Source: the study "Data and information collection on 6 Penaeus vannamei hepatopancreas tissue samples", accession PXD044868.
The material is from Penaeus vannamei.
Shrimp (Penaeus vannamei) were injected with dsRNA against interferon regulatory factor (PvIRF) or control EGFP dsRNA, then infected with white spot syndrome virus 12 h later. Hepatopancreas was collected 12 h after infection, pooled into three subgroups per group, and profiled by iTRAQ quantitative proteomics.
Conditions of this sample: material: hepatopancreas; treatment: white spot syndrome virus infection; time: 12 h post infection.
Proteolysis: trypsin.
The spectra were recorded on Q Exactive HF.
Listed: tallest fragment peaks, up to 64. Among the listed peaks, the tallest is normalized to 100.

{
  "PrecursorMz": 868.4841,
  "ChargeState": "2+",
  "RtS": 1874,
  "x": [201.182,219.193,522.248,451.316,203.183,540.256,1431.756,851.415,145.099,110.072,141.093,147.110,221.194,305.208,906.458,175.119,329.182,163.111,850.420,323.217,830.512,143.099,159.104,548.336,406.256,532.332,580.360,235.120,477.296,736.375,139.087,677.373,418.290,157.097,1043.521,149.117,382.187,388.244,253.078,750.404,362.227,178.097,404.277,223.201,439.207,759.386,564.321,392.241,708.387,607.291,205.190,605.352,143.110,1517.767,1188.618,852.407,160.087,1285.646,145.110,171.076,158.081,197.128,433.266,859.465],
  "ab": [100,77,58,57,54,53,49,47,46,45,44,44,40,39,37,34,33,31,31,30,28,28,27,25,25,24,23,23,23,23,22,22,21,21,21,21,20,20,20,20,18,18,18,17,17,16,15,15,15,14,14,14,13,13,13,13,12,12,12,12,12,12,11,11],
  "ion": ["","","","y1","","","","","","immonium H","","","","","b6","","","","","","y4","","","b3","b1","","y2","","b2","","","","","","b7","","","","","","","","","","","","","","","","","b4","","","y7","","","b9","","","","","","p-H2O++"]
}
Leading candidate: (itraq8)-TAAGWDHIEK(itraq8) (confidence 0.99)
Elemental formula: C64[13C]14H122N20[15N]2O22; Explained intensity: 19%; Bond coverage: 8 of 9; Protein: Putative src substrate cortactin-like isoform X1 (C7M84_000658, A0A3R7MES4); Protein positions: 806-815; Stretches of unproven order: W5-D6